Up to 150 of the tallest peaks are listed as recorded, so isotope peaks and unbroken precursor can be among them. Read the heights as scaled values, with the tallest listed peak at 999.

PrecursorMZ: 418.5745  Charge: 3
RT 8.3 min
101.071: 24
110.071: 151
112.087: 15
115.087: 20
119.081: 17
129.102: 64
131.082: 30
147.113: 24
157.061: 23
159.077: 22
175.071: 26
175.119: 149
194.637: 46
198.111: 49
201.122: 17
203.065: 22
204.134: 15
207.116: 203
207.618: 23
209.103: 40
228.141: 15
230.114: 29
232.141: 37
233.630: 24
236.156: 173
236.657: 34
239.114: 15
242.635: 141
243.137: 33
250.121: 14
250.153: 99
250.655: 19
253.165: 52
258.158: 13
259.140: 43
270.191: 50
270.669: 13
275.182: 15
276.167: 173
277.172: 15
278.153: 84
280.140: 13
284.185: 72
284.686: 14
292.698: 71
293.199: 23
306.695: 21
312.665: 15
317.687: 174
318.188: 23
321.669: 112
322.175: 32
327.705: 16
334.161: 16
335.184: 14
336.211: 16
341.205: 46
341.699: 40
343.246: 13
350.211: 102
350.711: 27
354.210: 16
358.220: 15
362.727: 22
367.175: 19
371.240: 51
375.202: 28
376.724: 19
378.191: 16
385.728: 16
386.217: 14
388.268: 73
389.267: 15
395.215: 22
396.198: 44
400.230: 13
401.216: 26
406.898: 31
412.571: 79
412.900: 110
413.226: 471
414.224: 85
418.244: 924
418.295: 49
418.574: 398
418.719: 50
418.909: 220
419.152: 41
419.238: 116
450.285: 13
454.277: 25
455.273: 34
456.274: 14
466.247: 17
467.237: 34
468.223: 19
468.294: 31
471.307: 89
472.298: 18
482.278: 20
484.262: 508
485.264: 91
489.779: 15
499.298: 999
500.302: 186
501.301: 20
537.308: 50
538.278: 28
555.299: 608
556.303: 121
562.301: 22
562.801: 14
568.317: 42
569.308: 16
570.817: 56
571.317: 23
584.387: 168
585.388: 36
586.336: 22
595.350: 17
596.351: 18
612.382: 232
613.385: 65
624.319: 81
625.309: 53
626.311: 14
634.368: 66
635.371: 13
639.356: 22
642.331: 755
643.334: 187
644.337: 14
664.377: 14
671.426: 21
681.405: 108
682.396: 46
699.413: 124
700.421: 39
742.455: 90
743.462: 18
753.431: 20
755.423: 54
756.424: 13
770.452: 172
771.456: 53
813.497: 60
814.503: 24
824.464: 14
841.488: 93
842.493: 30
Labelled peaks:
Q immonium: 101.071
H immonium: 110.071
R-NH3 immonium: 112.087
int SA-CO: 131.082
int SA: 159.077
y_1: 175.119
y_3-H2O++: 198.111
int IS: 201.122
y_3++: 207.116
y_3++ 13C: 207.618
int AH: 209.103
int TQ: 230.114
y_4-H2O++: 233.630
int HT: 239.114
y_4++: 242.635
y_4++ 13C: 243.137
b_4++: 250.153
b_4++ 13C: 250.655
b_2-NH3: 253.165
y_2-H2O: 258.158
y_2-NH3: 259.140
b_2: 270.191
y_2: 276.167
y_2 13C: 277.172
y_5++: 278.153
int AAH: 280.140
b_5++: 306.695
y_6-H2O++: 312.665
y_6++: 321.669
b_6-H2O++: 341.205
b_6-NH3++: 341.699
a_3: 343.246
b_6++: 350.211
b_6++ 13C: 350.711
b_3-NH3: 354.210
int SAAH: 367.175
b_3: 371.240
b_7-H2O++: 376.724
b_7++: 385.728
int RTQ: 386.217
y_3-H2O: 395.215
y_3-NH3: 396.198
precursor-H2O+++: 412.571
precursor-NH3+++: 412.900
y_3: 413.226
precursor+++: 418.574
precursor+++ 13C: 418.909
y_4-H2O: 466.247
y_4-NH3: 467.237
a_4: 471.307
y_4: 484.262
y_4 13C: 485.264
b_9++: 489.779
b_4: 499.298
b_4 13C: 500.302
b_4 13C2: 501.301
y_5-NH3: 538.278
y_5: 555.299
y_5 13C: 556.303
y_10-NH3++: 562.301
y_10-NH3++ 13C: 562.801
y_10++: 570.817
y_10++ 13C: 571.317
a_5: 584.387
a_5 13C: 585.388
b_5-NH3: 595.350
b_5: 612.382
b_5 13C: 613.385
y_6-H2O: 624.319
y_6-NH3: 625.309
y_6-NH3 13C: 626.311
y_6: 642.331
y_6 13C: 643.334
y_6 13C2: 644.337
b_6-H2O: 681.405
b_6: 699.413
b_6 13C: 700.421
a_7: 742.455
a_7 13C: 743.462
b_7-NH3: 753.431
y_7: 755.423
y_7 13C: 756.424
b_7: 770.452
b_7 13C: 771.456
a_8: 813.497
a_8 13C: 814.503
b_8-NH3: 824.464
b_8: 841.488
b_8 13C: 842.493
Proposed sequence: IRTQISAAHTR, probability 0.99
Mods: none; Monoisotopic mass: 1252.7000 Da; Precursor mass error: +1.3 ppm; Intensity explained: 74%; Bond coverage: 10 of 10; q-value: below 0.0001; Protein's organism: Akkermansia muciniphila

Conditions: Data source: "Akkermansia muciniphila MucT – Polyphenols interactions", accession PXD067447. The sample is from Akkermansia muciniphila ATCC BAA-835. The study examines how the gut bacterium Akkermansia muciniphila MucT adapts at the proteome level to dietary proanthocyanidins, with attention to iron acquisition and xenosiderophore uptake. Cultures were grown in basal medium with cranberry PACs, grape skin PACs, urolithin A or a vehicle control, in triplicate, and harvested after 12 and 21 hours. Sample details: strain: MucT (ATCC BAA-835); material: cells; medium: basal medium; treatment: vehicle control; time: 21 h. Proteolysis was carried out with trypsin. Precursors were fragmented using HCD; instrument: Orbitrap Exploris 480.